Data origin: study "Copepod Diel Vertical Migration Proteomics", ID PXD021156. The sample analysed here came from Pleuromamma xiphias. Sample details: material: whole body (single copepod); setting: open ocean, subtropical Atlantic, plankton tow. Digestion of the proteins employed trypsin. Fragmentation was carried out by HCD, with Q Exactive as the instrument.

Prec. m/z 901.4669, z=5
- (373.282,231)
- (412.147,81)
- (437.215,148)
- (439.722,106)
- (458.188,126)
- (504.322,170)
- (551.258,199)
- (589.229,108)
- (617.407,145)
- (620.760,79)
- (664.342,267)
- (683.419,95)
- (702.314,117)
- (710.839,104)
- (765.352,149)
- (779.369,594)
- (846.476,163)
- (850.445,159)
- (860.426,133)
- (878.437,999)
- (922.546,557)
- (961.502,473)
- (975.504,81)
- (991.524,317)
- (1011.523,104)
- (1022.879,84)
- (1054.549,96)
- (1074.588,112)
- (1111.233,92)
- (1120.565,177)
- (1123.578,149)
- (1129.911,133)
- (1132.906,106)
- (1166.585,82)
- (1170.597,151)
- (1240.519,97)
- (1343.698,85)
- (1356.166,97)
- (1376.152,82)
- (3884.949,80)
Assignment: none found